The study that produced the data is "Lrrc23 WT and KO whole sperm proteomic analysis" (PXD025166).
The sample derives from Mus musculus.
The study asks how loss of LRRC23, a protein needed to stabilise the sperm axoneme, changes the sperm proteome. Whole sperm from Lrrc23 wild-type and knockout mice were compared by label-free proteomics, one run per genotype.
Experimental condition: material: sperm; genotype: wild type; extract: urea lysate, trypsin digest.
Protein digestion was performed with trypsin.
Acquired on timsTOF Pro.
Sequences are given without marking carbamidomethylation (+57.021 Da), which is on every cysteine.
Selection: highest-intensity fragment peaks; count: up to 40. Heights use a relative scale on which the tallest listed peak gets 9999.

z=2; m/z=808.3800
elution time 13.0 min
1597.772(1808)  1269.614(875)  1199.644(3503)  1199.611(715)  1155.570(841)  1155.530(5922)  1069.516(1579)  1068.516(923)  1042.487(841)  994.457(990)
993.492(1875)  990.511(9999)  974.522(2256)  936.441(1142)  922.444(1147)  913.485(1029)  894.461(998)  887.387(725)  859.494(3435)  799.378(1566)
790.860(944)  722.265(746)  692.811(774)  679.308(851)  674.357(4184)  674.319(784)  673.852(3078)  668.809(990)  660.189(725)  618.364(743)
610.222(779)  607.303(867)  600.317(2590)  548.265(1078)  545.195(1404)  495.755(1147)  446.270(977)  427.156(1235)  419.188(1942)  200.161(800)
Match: AEFLSFQEGDFPTK (confidence 0.60); else another sequence or form (confidence 0.40)
Neutral mass: 1614.745 Da
Ion assignments:
548.27 b5
607.30 y5
799.38 p-H2O(2+)
1068.52 y9
1155.53 y10